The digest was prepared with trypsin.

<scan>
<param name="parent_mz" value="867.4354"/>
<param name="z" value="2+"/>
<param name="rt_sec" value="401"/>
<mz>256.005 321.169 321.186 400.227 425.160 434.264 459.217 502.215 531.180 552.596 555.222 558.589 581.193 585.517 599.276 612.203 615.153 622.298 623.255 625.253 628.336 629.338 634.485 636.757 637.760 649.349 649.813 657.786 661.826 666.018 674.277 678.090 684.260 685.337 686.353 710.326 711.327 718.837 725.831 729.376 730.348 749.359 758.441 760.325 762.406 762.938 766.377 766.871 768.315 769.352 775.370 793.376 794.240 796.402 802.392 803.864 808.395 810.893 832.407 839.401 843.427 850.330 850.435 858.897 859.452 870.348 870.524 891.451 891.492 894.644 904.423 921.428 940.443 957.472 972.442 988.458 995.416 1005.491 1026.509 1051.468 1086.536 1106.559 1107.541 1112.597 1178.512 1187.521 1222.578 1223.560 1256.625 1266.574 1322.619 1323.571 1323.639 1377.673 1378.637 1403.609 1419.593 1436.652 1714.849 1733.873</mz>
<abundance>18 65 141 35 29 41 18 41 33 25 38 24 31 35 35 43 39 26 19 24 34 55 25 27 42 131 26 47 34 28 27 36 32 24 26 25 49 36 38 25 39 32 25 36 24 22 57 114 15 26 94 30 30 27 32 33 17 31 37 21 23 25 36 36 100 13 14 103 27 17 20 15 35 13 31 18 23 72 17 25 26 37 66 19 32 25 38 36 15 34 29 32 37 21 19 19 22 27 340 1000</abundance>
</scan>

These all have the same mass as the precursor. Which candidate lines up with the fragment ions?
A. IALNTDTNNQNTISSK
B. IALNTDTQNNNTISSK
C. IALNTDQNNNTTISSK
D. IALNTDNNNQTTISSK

A, which is IALNTDTNNQNTISSK. Matched b and y ions: 15 for A, 12 for B, 9 for C and 9 for D.

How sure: 99%
Peak labels: 434.264: y4, 649.349: y6, 891.451: y8, 1005.491: y9, 1106.559: y10, 1322.619: y12, 661.826: y12++, 1436.652: y13, 718.837: y13++, 775.370: y14++, 810.893: y15++, 628.336: b6, 729.376: b7, 843.427: b8, 957.472: b9, 988.458: y9-NH3, 710.326: y13-NH3++, 766.377: y14-H2O++, 766.871: y14-NH3++, 802.392: y15-NH3++, 940.443: b9-NH3, 1733.873: precursor